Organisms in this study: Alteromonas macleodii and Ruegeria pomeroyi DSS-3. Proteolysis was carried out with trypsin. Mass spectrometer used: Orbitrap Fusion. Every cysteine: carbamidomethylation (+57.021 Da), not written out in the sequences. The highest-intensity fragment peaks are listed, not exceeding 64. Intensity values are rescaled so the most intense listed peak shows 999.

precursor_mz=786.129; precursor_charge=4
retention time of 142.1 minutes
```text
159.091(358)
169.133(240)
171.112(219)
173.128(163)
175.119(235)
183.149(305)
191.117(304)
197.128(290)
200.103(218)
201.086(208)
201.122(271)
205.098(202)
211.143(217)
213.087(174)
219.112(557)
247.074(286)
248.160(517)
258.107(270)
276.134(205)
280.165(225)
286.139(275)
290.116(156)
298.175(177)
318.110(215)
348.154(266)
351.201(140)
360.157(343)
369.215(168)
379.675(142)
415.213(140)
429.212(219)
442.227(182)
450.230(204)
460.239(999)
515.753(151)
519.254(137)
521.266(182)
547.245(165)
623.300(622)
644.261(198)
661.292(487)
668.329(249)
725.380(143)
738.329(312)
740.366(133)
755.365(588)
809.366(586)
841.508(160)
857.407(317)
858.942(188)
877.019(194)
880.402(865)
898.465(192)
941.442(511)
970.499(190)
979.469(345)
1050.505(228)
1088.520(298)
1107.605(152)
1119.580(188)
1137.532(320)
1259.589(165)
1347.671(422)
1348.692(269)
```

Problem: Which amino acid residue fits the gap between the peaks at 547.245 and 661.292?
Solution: Subtraction gives 114.047, which matches the residue mass of asparagine (N) (114.043).

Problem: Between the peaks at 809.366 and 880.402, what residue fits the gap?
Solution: The gap equals 71.036 and corresponds to alanine (A), which has a residue mass of 71.037.

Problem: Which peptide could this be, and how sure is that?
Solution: FAEAGANPVITMGFAMADPLSAVAADYPDTK
Assignment confidence: 0.99

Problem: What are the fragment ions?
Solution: y2 at 248.160 | y4 at 460.239 | y5 at 623.300 | y6 at 738.329 | y7 at 809.366 | y8 at 880.402 | y9 at 979.469 | y10 at 1050.505 | y11 at 1137.532 | y13 at 1347.671 | b2 at 219.112 | b3 at 348.154 | b6 at 547.245 | b7 at 661.292 | b9 at 857.407 | b10 at 970.499 | y4-H2O at 442.227 | b7-NH3 at 644.261 | a2 at 191.117 | a6 at 519.254 | internal PV-CO at 169.133 | internal AV at 171.112 | internal LS-CO at 173.128 | internal PL-CO at 183.149 | internal PV at 197.128 | internal AGA at 200.103 | internal AE at 201.086 | internal LS at 201.122 | internal GF at 205.098 | internal PL at 211.143 | internal DP at 213.087 | internal EAG at 258.107 | internal GFA at 276.134 | internal PLS-H2O at 280.165 | internal TMG at 290.116 | internal PLS at 298.175 | internal MAD at 318.110

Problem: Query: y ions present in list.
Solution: y2, y4, y5, y6, y7, y8, y9, y10, y11 and y13.

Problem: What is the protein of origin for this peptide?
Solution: Sugar ABC transporter, periplasmic sugar-binding protein (SPO0379, Q5LXG2, Ruegeria pomeroyi), residues 76 to 106.

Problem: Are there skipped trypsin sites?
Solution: None present.